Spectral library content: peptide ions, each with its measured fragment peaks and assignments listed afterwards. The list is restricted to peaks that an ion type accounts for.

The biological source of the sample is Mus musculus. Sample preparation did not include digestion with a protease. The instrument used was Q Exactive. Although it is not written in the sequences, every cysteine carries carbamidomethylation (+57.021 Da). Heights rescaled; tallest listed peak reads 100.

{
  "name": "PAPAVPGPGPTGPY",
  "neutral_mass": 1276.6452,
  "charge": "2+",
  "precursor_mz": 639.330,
  "ions": [[842.401, 100, "y9"], [745.349, 13, "y8"], [688.329, 35, "y7"], [534.251, 10, "y5"], [436.254, 26, "b5"], [408.260, 14, "a5"], [337.186, 45, "b4"], [309.156, 23, "int(PGPG)"], [279.133, 23, "y2"], [268.165, 38, "int(PAV)"], [266.148, 10, "b3"], [169.097, 50, "b2"], [141.102, 11, "a2"], [136.075, 15, "Y immonium"]]
}
Conf.: 0.98

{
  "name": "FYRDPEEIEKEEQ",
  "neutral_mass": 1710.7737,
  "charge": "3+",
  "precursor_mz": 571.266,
  "ions": [[937.402, 84, "b7"], [909.409, 19, "a7"], [808.358, 57, "b6"], [783.357, 19, "b12++"], [780.365, 41, "a6"], [775.382, 16, "y6"], [662.296, 44, "y5"], [644.285, 20, "y5-H2O"], [582.265, 77, "b4"], [533.257, 30, "y4"], [283.143, 22, "a2"], [227.101, 16, "int(PE)"], [199.107, 18, "int(PE-CO)"], [147.076, 41, "y1"], [136.076, 63, "Y immonium"], [130.050, 38, "y1-NH3"], [129.066, 15, "y1-H2O"], [120.081, 100, "F immonium"], [102.055, 61, "E immonium"], [101.071, 26, "Q immonium"]]
}
Conf.: 0.99

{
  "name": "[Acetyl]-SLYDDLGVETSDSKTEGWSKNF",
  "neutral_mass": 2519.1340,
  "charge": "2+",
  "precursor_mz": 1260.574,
  "ions": [[2520.130, 100, "prec"], [2373.063, 3, "y21-H2O"], [2355.048, 10, "b21"], [1884.886, 17, "y17"], [1771.813, 15, "y16"], [1615.713, 13, "y14"], [1486.670, 9, "y13"], [1385.619, 4, "y12"], [1183.566, 13, "y10"], [968.439, 6, "y8"], [905.421, 6, "b8"], [806.349, 19, "b7"], [788.339, 3, "b7-H2O"], [749.329, 13, "b6"], [738.353, 8, "y6"], [731.319, 3, "b6-H2O"], [636.246, 18, "b5"], [618.234, 6, "b5-H2O"], [521.221, 5, "b4"], [507.205, 18, "int(LYDD)"], [495.253, 9, "y4"], [408.222, 6, "y3"], [406.194, 19, "b3"], [401.165, 3, "int(DDLG)"], [394.121, 24, "int(YDD)"], [392.178, 8, "int(LYD)"], [378.200, 6, "a3"], [280.127, 4, "y2"], [243.132, 11, "b2"], [225.122, 17, "b2-H2O"], [216.133, 9, "int(SK)"], [136.075, 28, "Y immonium"]]
}
Conf.: 0.99